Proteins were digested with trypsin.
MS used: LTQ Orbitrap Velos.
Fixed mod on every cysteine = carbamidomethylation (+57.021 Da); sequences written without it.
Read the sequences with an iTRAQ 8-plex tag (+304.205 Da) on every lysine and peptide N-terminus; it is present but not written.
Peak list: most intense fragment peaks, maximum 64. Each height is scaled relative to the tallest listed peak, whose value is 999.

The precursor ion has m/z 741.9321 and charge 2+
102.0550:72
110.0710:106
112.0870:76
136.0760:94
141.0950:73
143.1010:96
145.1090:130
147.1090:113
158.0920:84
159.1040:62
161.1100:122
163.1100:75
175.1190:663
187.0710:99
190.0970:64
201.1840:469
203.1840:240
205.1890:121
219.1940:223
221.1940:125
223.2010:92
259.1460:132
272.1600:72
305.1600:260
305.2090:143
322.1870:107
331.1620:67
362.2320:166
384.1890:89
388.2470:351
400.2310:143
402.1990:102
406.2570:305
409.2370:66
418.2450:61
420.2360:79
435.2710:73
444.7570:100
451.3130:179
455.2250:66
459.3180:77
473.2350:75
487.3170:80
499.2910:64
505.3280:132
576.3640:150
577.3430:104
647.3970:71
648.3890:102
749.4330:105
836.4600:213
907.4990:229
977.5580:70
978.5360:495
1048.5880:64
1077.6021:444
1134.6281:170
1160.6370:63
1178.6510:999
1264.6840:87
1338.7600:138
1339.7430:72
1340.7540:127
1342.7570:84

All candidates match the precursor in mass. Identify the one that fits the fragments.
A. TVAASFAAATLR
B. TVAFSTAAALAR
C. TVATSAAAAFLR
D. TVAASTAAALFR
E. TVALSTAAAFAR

D, sequence TVAASTAAALFR.

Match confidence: 99%
Fragment matches: 112.0870 imm. R-NH3; 158.0920 y1-NH3; 175.1190 y1; 305.1600 y2-NH3; 322.1870 y2; 331.1620 int AAST; 406.2570 b1; 418.2450 y3-NH3; 435.2710 y3; 487.3170 b2-H2O; 505.3280 b2; 576.3640 b3; 577.3430 y5; 647.3970 b4; 648.3890 y6; 749.4330 y7; 836.4600 y8; 907.4990 y9; 977.5580 b8; 978.5360 y10; 1048.5880 b9; 1077.6021 y11